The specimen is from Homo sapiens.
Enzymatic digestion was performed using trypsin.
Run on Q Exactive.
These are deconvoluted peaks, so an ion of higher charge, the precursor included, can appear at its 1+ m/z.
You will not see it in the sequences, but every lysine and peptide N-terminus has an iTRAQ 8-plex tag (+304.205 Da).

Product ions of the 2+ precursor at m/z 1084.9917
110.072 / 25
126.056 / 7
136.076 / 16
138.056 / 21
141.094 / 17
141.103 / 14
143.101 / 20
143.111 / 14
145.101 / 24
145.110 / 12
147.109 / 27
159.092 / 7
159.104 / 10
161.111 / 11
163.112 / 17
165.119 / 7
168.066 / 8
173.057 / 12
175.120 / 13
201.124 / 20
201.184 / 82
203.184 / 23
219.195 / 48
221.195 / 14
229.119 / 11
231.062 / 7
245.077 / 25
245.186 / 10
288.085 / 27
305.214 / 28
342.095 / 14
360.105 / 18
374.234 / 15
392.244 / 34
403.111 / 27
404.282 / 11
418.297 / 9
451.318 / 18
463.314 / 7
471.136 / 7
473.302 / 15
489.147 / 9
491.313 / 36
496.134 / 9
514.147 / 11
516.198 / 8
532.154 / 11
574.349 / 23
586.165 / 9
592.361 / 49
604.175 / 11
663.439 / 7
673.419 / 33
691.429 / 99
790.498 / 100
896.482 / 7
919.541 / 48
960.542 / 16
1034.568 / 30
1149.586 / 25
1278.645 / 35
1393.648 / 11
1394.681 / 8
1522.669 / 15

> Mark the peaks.
245.186 [y2] | 392.244 [b1] | 491.313 [b2] | 592.361 [b3] | 691.429 [b4] | 790.498 [b5] | 919.541 [b6] | 1034.568 [b7] | 1149.586 [b8] | 1278.645 [b9] | 473.302 [b2-H2O] | 574.349 [b3-H2O] | 673.419 [b4-H2O] | 463.314 [a2] | 173.057 [int(DG)] | 201.124 [int(VT)] | 229.119 [int(VE)] | 231.062 [int(DD)] | 245.077 [int(ED)] | 288.085 [int(DGD)] | 342.095 [int(EDD-H2O)] | 360.105 [int(EDD)] | 403.111 [int(DGDD)] | 489.147 [int(EDDE)] | 305.214 [intact tag]

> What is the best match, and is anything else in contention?
1. SVTVVEDDEDEDGDDLL (prob. 99%)

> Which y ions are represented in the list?
y2.

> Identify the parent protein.
Prelamin-A/C (LMNA, P02545), residues 546 to 562.

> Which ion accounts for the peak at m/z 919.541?
You are looking at b6 at m/z 919.541, which corresponds to the first 6 residues (SVTVVE), charge 1+.